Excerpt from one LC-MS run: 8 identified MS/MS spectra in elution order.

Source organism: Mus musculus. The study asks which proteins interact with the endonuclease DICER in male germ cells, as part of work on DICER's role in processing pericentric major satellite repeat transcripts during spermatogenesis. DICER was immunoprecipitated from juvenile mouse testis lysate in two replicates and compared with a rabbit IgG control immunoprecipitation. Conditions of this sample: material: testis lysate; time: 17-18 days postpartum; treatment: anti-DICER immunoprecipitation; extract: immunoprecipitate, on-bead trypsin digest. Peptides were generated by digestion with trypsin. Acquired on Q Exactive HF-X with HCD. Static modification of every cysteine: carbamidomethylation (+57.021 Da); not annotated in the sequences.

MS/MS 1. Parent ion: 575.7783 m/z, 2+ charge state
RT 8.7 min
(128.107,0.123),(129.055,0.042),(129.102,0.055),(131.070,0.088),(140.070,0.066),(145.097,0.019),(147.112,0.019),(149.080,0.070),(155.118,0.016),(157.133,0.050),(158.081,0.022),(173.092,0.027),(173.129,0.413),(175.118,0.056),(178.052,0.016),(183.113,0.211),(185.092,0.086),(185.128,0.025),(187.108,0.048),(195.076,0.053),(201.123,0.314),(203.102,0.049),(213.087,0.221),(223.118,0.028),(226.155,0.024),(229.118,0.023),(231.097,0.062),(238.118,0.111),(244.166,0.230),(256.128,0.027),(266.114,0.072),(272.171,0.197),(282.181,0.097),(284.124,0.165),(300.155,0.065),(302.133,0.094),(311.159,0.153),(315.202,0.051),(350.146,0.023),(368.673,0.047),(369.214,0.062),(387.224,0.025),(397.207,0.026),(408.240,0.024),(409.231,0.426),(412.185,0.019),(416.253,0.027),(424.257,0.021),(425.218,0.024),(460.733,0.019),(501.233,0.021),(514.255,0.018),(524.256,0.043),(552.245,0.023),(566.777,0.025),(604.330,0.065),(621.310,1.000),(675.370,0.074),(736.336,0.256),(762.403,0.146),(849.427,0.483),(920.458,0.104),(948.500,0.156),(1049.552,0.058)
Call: ETALDPDHPR
Posterior probability: 99%
Modifications: none | Theoretical neutral mass: 1149.5415 Da
Ions assigned:
(128.107,0.123) (?),(129.055,0.042) (?),(129.102,0.055) (?),(131.070,0.088) (?),(140.070,0.066) (?),(145.097,0.019) (TA-28 internal),(147.112,0.019) (?),(149.080,0.070) (?),(155.118,0.016) (?),(157.133,0.050) (AL-28 internal),(158.081,0.022) (?),(173.092,0.027) (TA internal),(173.129,0.413) (?),(175.118,0.056) (y1),(178.052,0.016) (?),(183.113,0.211) (?),(185.092,0.086) (?),(185.128,0.025) (AL internal),(187.108,0.048) (?),(195.076,0.053) (?),(201.123,0.314) (LD-28 internal),(203.102,0.049) (a2),(213.087,0.221) (b2-18),(223.118,0.028) (?),(226.155,0.024) (?),(229.118,0.023) (LD internal),(231.097,0.062) (b2),(238.118,0.111) (?),(244.166,0.230) (?),(256.128,0.027) (?),(266.114,0.072) (?),(272.171,0.197) (y2),(282.181,0.097) (?),(284.124,0.165) (b3-18),(300.155,0.065) (ALD internal),(302.133,0.094) (b3),(311.159,0.153) (y5^2),(315.202,0.051) (?),(350.146,0.023) (PDH internal),(368.673,0.047) (y6^2),(369.214,0.062) (?),(387.224,0.025) (?),(397.207,0.026) (b4-18),(408.240,0.024) (?),(409.231,0.426) (y3),(412.185,0.019) (?),(416.253,0.027) (?),(424.257,0.021) (?),(425.218,0.024) (y7^2),(460.733,0.019) (y8^2),(501.233,0.021) (?),(514.255,0.018) (?),(524.256,0.043) (y4),(552.245,0.023) (?),(566.777,0.025) (p-18^2),(604.330,0.065) (?),(621.310,1.000) (y5),(675.370,0.074) (?),(736.336,0.256) (y6),(762.403,0.146) (?),(849.427,0.483) (y7),(920.458,0.104) (y8),(948.500,0.156) (?),(1049.552,0.058) (?)

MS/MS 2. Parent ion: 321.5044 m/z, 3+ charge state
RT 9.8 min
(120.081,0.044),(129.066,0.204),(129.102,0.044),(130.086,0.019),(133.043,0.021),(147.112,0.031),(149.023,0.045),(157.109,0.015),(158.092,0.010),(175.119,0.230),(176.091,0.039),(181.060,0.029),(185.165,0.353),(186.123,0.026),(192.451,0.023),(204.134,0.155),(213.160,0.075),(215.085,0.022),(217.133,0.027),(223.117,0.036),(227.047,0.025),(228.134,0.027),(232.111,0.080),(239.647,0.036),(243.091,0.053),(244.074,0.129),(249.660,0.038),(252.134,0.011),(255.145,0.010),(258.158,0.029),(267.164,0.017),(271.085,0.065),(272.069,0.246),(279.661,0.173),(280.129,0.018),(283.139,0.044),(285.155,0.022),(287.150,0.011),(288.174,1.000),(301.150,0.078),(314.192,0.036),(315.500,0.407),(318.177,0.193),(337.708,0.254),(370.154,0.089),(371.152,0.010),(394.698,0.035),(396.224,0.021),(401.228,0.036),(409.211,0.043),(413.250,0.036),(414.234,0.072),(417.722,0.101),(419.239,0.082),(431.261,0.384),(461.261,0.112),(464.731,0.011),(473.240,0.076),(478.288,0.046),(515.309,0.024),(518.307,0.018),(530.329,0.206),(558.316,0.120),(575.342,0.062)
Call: QCVPFRR
Posterior probability: 99%
Modifications: only the fixed ones | Theoretical neutral mass: 961.4916 Da
Ions assigned:
(120.081,0.044) (immonium F),(129.066,0.204) (?),(129.102,0.044) (?),(130.086,0.019) (?),(133.043,0.021) (immonium C(cam)),(147.112,0.031) (?),(149.023,0.045) (?),(157.109,0.015) (y1-18),(158.092,0.010) (y1-17),(175.119,0.230) (y1),(176.091,0.039) (?),(181.060,0.029) (?),(185.165,0.353) (?),(186.123,0.026) (?),(192.451,0.023) (y4^3),(204.134,0.155) (?),(213.160,0.075) (?),(215.085,0.022) (?),(217.133,0.027) (?),(223.117,0.036) (?),(227.047,0.025) (?),(228.134,0.027) (?),(232.111,0.080) (?),(239.647,0.036) (y3^2),(243.091,0.053) (?),(244.074,0.129) (?),(249.660,0.038) (?),(252.134,0.011) (?),(255.145,0.010) (?),(258.158,0.029) (?),(267.164,0.017) (?),(271.085,0.065) (b2-18),(272.069,0.246) (b2-17),(279.661,0.173) (y4-17^2),(280.129,0.018) (?),(283.139,0.044) (?),(285.155,0.022) (?),(287.150,0.011) (?),(288.174,1.000) (y4^2),(301.150,0.078) (?),(314.192,0.036) (y2-17),(315.500,0.407) (p-18^3),(318.177,0.193) (?),(337.708,0.254) (y5^2),(370.154,0.089) (b3-18),(371.152,0.010) (?),(394.698,0.035) (b6^2),(396.224,0.021) (?),(401.228,0.036) (PFR internal),(409.211,0.043) (y6-17^2),(413.250,0.036) (?),(414.234,0.072) (?),(417.722,0.101) (y6^2),(419.239,0.082) (?),(431.261,0.384) (?),(461.261,0.112) (y3-17),(464.731,0.011) (?),(473.240,0.076) (?),(478.288,0.046) (y3),(515.309,0.024) (?),(518.307,0.018) (?),(530.329,0.206) (?),(558.316,0.120) (y4-17),(575.342,0.062) (y4)

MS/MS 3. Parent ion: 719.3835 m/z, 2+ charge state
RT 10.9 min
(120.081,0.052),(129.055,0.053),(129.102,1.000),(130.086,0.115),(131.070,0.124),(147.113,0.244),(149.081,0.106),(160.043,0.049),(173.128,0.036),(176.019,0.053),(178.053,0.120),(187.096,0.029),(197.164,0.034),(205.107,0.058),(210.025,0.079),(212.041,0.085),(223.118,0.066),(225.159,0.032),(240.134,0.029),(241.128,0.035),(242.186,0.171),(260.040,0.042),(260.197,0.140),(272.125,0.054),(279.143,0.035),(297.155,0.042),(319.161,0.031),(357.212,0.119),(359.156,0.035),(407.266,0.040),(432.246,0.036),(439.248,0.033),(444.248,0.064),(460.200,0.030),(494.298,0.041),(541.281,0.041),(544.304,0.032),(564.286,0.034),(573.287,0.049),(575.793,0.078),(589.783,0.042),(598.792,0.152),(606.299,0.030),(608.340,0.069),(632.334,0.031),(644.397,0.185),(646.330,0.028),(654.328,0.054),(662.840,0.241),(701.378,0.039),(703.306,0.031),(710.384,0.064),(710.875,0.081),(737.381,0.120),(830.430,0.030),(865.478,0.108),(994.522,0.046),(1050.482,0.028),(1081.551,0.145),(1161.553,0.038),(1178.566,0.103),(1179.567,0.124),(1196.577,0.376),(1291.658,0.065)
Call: LKDSEKENSFLK
Posterior probability: 99%
Modifications: none | Theoretical neutral mass: 1436.7511 Da
Ions assigned:
(120.081,0.052) (immonium F),(129.055,0.053) (?),(129.102,1.000) (y1-18),(130.086,0.115) (y1-17),(131.070,0.124) (?),(147.113,0.244) (y1),(149.081,0.106) (?),(160.043,0.049) (?),(173.128,0.036) (?),(176.019,0.053) (?),(178.053,0.120) (?),(187.096,0.029) (?),(197.164,0.034) (?),(205.107,0.058) (?),(210.025,0.079) (?),(212.041,0.085) (?),(223.118,0.066) (?),(225.159,0.032) (b2-17),(240.134,0.029) (?),(241.128,0.035) (?),(242.186,0.171) (b2),(260.040,0.042) (?),(260.197,0.140) (y2),(272.125,0.054) (?),(279.143,0.035) (?),(297.155,0.042) (?),(319.161,0.031) (?),(357.212,0.119) (b3),(359.156,0.035) (?),(407.266,0.040) (y3),(432.246,0.036) (?),(439.248,0.033) (?),(444.248,0.064) (b4),(460.200,0.030) (KDSE internal),(494.298,0.041) (y4),(541.281,0.041) (y9^2),(544.304,0.032) (?),(564.286,0.034) (?),(573.287,0.049) (b5),(575.793,0.078) (?),(589.783,0.042) (b10^2),(598.792,0.152) (y10^2),(606.299,0.030) (?),(608.340,0.069) (y5),(632.334,0.031) (?),(644.397,0.185) (?),(646.330,0.028) (b11^2),(654.328,0.054) (y11-17^2),(662.840,0.241) (y11^2),(701.378,0.039) (b6),(703.306,0.031) (?),(710.384,0.064) (?),(710.875,0.081) (p-17^2),(737.381,0.120) (y6),(830.430,0.030) (b7),(865.478,0.108) (y7),(994.522,0.046) (y8),(1050.482,0.028) (?),(1081.551,0.145) (y9),(1161.553,0.038) (?),(1178.566,0.103) (b10),(1179.567,0.124) (b10 13C),(1196.577,0.376) (y10),(1291.658,0.065) (b11)

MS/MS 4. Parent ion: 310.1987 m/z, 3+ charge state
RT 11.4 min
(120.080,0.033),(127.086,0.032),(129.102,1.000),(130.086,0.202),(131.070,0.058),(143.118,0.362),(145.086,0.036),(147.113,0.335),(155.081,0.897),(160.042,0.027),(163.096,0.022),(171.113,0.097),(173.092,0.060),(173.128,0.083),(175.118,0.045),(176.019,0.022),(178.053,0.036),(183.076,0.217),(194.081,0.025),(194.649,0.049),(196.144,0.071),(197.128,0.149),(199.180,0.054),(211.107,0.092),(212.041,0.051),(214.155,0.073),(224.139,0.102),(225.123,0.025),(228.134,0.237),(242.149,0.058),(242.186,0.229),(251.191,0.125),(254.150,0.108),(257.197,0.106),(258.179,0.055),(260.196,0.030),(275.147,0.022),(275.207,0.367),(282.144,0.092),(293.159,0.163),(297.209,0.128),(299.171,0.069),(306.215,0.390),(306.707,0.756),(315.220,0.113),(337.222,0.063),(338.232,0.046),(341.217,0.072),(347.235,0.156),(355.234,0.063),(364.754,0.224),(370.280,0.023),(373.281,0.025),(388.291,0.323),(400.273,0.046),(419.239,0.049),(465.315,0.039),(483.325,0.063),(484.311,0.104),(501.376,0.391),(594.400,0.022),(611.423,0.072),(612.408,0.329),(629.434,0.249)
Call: EAVQLLKK
Posterior probability: 99%
Modifications: none | Theoretical neutral mass: 927.5753 Da
Ions assigned:
(120.080,0.033) (?),(127.086,0.032) (?),(129.102,1.000) (y1-18),(130.086,0.202) (y1-17),(131.070,0.058) (?),(143.118,0.362) (AV-28 internal),(145.086,0.036) (?),(147.113,0.335) (y1),(155.081,0.897) (?),(160.042,0.027) (?),(163.096,0.022) (?),(171.113,0.097) (AV internal),(173.092,0.060) (a2),(173.128,0.083) (?),(175.118,0.045) (?),(176.019,0.022) (?),(178.053,0.036) (?),(183.076,0.217) (b2-18),(194.081,0.025) (?),(194.649,0.049) (y3^2),(196.144,0.071) (?),(197.128,0.149) (?),(199.180,0.054) (?),(211.107,0.092) (?),(212.041,0.051) (?),(214.155,0.073) (QL-28 internal),(224.139,0.102) (?),(225.123,0.025) (?),(228.134,0.237) (VQ internal),(242.149,0.058) (QL internal),(242.186,0.229) (LK internal),(251.191,0.125) (y4^2),(254.150,0.108) (?),(257.197,0.106) (y2-18),(258.179,0.055) (y2-17),(260.196,0.030) (?),(275.147,0.022) (?),(275.207,0.367) (y2),(282.144,0.092) (b3-18),(293.159,0.163) (?),(297.209,0.128) (?),(299.171,0.069) (AVQ internal),(306.215,0.390) (?),(306.707,0.756) (y5-17^2),(315.220,0.113) (y5^2),(337.222,0.063) (?),(338.232,0.046) (?),(341.217,0.072) (VQL internal),(347.235,0.156) (?),(355.234,0.063) (QLL internal),(364.754,0.224) (y6^2),(370.280,0.023) (y3-18),(373.281,0.025) (?),(388.291,0.323) (y3),(400.273,0.046) (y7^2),(419.239,0.049) (?),(465.315,0.039) (?),(483.325,0.063) (QLLK internal),(484.311,0.104) (?),(501.376,0.391) (y4),(594.400,0.022) (?),(611.423,0.072) (?),(612.408,0.329) (y5-17),(629.434,0.249) (y5)

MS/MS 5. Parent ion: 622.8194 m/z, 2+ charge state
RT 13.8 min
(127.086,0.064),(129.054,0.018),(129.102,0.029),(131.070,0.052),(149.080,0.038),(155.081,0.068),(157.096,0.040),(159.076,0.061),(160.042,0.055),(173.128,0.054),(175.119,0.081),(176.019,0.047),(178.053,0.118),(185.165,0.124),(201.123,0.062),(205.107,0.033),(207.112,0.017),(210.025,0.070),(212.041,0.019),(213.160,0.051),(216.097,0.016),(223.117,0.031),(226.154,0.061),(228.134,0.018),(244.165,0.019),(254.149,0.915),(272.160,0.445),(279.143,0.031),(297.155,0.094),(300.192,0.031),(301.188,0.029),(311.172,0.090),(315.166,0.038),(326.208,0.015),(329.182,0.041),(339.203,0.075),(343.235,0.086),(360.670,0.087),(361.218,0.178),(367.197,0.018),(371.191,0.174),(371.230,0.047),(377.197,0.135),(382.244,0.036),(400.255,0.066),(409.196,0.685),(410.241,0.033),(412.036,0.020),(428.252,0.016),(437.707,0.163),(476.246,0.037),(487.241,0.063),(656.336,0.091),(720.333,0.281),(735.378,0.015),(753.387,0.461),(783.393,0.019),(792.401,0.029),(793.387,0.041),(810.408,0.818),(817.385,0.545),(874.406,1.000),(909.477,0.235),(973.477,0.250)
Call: ASIVGPPM(ox)DSVR
Posterior probability: 99%
Modifications: oxidation on M8 | Theoretical neutral mass: 1243.6231 Da
Ions assigned:
(127.086,0.064) (GP-28 internal),(129.054,0.018) (?),(129.102,0.029) (VG-28 internal),(131.070,0.052) (?),(149.080,0.038) (?),(155.081,0.068) (GP internal),(157.096,0.040) (VG internal),(159.076,0.061) (b2),(160.042,0.055) (?),(173.128,0.054) (SI-28 internal),(175.119,0.081) (y1),(176.019,0.047) (?),(178.053,0.118) (?),(185.165,0.124) (IV-28 internal),(201.123,0.062) (SI internal),(205.107,0.033) (?),(207.112,0.017) (?),(210.025,0.070) (?),(212.041,0.019) (?),(213.160,0.051) (IV internal),(216.097,0.016) (?),(223.117,0.031) (?),(226.154,0.061) (?),(228.134,0.018) (?),(244.165,0.019) (a3),(254.149,0.915) (b3-18),(272.160,0.445) (b3),(279.143,0.031) (?),(297.155,0.094) (?),(300.192,0.031) (SIV internal),(301.188,0.029) (?),(311.172,0.090) (?),(315.166,0.038) (?),(326.208,0.015) (?),(329.182,0.041) (?),(339.203,0.075) (?),(343.235,0.086) (a4),(360.670,0.087) (y6^2),(361.218,0.178) (y3),(367.197,0.018) (?),(371.191,0.174) (?),(371.230,0.047) (b4),(377.197,0.135) (y7-64^2),(382.244,0.036) (?),(400.255,0.066) (a5),(409.196,0.685) (y7^2),(410.241,0.033) (b5-18),(412.036,0.020) (?),(428.252,0.016) (b5),(437.707,0.163) (y8^2),(476.246,0.037) (y4),(487.241,0.063) (y9^2),(656.336,0.091) (y6-64),(720.333,0.281) (y6),(735.378,0.015) (?),(753.387,0.461) (y7-64),(783.393,0.019) (?),(792.401,0.029) (?),(793.387,0.041) (?),(810.408,0.818) (y8-64),(817.385,0.545) (y7),(874.406,1.000) (y8),(909.477,0.235) (y9-64),(973.477,0.250) (y9)

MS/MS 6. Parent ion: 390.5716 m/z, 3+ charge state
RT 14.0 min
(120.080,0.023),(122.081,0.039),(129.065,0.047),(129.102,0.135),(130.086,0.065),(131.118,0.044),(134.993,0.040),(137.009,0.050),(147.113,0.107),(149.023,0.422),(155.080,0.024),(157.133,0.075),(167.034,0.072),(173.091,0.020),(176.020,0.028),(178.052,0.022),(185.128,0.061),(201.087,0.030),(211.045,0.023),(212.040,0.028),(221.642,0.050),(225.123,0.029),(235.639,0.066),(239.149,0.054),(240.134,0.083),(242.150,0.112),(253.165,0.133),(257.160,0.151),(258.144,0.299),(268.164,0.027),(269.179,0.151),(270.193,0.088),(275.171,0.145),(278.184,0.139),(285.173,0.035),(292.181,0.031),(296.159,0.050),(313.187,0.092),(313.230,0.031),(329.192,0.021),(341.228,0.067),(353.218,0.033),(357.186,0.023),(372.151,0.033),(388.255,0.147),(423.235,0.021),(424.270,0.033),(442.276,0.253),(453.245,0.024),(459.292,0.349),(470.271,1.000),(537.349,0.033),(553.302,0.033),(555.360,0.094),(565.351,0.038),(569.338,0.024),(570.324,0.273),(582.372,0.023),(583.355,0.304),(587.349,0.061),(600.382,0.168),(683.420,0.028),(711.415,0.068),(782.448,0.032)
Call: LRAELQALQK
Posterior probability: 99%
Modifications: none | Theoretical neutral mass: 1168.6928 Da
Ions assigned:
(120.080,0.023) (?),(122.081,0.039) (?),(129.065,0.047) (?),(129.102,0.135) (y1-18),(130.086,0.065) (y1-17),(131.118,0.044) (?),(134.993,0.040) (?),(137.009,0.050) (?),(147.113,0.107) (y1),(149.023,0.422) (?),(155.080,0.024) (?),(157.133,0.075) (AL-28 internal),(167.034,0.072) (?),(173.091,0.020) (AE-28 internal),(176.020,0.028) (?),(178.052,0.022) (?),(185.128,0.061) (AL internal),(201.087,0.030) (AE internal),(211.045,0.023) (?),(212.040,0.028) (?),(221.642,0.050) (?),(225.123,0.029) (?),(235.639,0.066) (b4^2),(239.149,0.054) (?),(240.134,0.083) (?),(242.150,0.112) (LQ internal),(253.165,0.133) (b2-17),(257.160,0.151) (y2-18),(258.144,0.299) (y2-17),(268.164,0.027) (?),(269.179,0.151) (?),(270.193,0.088) (b2),(275.171,0.145) (y2),(278.184,0.139) (?),(285.173,0.035) (?),(292.181,0.031) (b5^2),(296.159,0.050) (?),(313.187,0.092) (LQA internal),(313.230,0.031) (a3),(329.192,0.021) (?),(341.228,0.067) (b3),(353.218,0.033) (?),(357.186,0.023) (RAE internal),(372.151,0.033) (?),(388.255,0.147) (y3),(423.235,0.021) (?),(424.270,0.033) (?),(442.276,0.253) (a4),(453.245,0.024) (b4-17),(459.292,0.349) (y4),(470.271,1.000) (b4),(537.349,0.033) (?),(553.302,0.033) (?),(555.360,0.094) (a5),(565.351,0.038) (?),(569.338,0.024) (?),(570.324,0.273) (y5-17),(582.372,0.023) (?),(583.355,0.304) (b5),(587.349,0.061) (y5),(600.382,0.168) (?),(683.420,0.028) (a6),(711.415,0.068) (b6),(782.448,0.032) (b7)

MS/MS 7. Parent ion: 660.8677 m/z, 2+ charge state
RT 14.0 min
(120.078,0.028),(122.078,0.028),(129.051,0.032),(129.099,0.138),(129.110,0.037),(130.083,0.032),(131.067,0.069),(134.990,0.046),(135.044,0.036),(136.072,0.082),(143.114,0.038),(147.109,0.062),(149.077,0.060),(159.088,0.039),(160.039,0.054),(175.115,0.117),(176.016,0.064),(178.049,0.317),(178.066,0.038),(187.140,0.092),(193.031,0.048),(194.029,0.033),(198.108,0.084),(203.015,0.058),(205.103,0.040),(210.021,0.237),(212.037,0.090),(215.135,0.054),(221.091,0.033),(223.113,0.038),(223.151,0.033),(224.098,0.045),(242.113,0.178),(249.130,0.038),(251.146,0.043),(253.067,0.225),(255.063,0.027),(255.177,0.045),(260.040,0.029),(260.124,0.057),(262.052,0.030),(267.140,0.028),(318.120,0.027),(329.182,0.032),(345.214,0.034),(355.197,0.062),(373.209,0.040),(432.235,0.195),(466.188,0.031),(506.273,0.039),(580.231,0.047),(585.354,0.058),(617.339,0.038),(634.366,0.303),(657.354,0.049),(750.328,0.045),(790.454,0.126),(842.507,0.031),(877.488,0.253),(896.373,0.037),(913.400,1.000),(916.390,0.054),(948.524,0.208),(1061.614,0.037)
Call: ASTLASGVPSRFK
Posterior probability: 90%
Modifications: none | Theoretical neutral mass: 1319.7197 Da
Ions assigned:
(120.078,0.028) (?),(122.078,0.028) (?),(129.051,0.032) (?),(129.099,0.138) (?),(129.110,0.037) (?),(130.083,0.032) (?),(131.067,0.069) (?),(134.990,0.046) (?),(135.044,0.036) (?),(136.072,0.082) (?),(143.114,0.038) (?),(147.109,0.062) (?),(149.077,0.060) (?),(159.088,0.039) (?),(160.039,0.054) (?),(175.115,0.117) (?),(176.016,0.064) (?),(178.049,0.317) (?),(178.066,0.038) (?),(187.140,0.092) (?),(193.031,0.048) (?),(194.029,0.033) (?),(198.108,0.084) (?),(203.015,0.058) (?),(205.103,0.040) (?),(210.021,0.237) (?),(212.037,0.090) (?),(215.135,0.054) (?),(221.091,0.033) (?),(223.113,0.038) (?),(223.151,0.033) (?),(224.098,0.045) (?),(242.113,0.178) (b3-18),(249.130,0.038) (?),(251.146,0.043) (?),(253.067,0.225) (?),(255.063,0.027) (?),(255.177,0.045) (?),(260.040,0.029) (?),(260.124,0.057) (b3),(262.052,0.030) (?),(267.140,0.028) (?),(318.120,0.027) (?),(329.182,0.032) (LASG internal),(345.214,0.034) (a4),(355.197,0.062) (b4-18),(373.209,0.040) (b4),(432.235,0.195) (?),(466.188,0.031) (?),(506.273,0.039) (?),(580.231,0.047) (?),(585.354,0.058) (?),(617.339,0.038) (y5-17),(634.366,0.303) (y5),(657.354,0.049) (?),(750.328,0.045) (?),(790.454,0.126) (y7),(842.507,0.031) (?),(877.488,0.253) (y8),(896.373,0.037) (?),(913.400,1.000) (?),(916.390,0.054) (?),(948.524,0.208) (y9),(1061.614,0.037) (y10)

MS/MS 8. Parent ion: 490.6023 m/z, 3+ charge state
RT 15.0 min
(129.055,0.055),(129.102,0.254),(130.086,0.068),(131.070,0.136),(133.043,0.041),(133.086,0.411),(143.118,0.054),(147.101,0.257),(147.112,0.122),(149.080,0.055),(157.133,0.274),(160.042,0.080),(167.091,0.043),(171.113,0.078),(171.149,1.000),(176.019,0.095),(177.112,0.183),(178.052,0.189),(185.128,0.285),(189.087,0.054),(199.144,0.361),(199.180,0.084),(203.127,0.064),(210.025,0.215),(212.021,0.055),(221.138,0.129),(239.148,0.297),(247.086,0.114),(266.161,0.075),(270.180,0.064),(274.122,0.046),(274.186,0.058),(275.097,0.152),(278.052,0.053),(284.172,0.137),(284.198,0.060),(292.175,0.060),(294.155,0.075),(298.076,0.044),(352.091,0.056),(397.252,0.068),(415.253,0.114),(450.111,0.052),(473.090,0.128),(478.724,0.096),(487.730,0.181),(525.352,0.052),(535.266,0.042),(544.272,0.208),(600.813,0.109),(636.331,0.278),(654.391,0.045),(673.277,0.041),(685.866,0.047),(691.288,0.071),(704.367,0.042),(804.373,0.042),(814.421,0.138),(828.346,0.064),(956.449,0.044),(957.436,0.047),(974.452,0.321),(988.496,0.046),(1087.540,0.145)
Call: VVALICCEKLHK
Posterior probability: 99%
Modifications: only the fixed ones | Theoretical neutral mass: 1468.7894 Da
Ions assigned:
(129.055,0.055) (?),(129.102,0.254) (y1-18),(130.086,0.068) (y1-17),(131.070,0.136) (?),(133.043,0.041) (immonium C(cam)),(133.086,0.411) (?),(143.118,0.054) (VA-28 internal),(147.101,0.257) (?),(147.112,0.122) (y1),(149.080,0.055) (?),(157.133,0.274) (AL-28 internal),(160.042,0.080) (?),(167.091,0.043) (?),(171.113,0.078) (VA internal),(171.149,1.000) (a2),(176.019,0.095) (?),(177.112,0.183) (?),(178.052,0.189) (?),(185.128,0.285) (AL internal),(189.087,0.054) (?),(199.144,0.361) (b2),(199.180,0.084) (?),(203.127,0.064) (?),(210.025,0.215) (?),(212.021,0.055) (?),(221.138,0.129) (?),(239.148,0.297) (?),(247.086,0.114) (?),(266.161,0.075) (y2-18),(270.180,0.064) (b3),(274.122,0.046) (IC internal),(274.186,0.058) (?),(275.097,0.152) (?),(278.052,0.053) (?),(284.172,0.137) (y2),(284.198,0.060) (VAL internal),(292.175,0.060) (?),(294.155,0.075) (?),(298.076,0.044) (?),(352.091,0.056) (?),(397.252,0.068) (y3),(415.253,0.114) (?),(450.111,0.052) (CCE internal),(473.090,0.128) (?),(478.724,0.096) (y7-18^2),(487.730,0.181) (y7^2),(525.352,0.052) (y4),(535.266,0.042) (y8-18^2),(544.272,0.208) (y8^2),(600.813,0.109) (y9^2),(636.331,0.278) (y10^2),(654.391,0.045) (y5),(673.277,0.041) (?),(685.866,0.047) (y11^2),(691.288,0.071) (?),(704.367,0.042) (?),(804.373,0.042) (?),(814.421,0.138) (y6),(828.346,0.064) (?),(956.449,0.044) (y7-18),(957.436,0.047) (?),(974.452,0.321) (y7),(988.496,0.046) (?),(1087.540,0.145) (y8)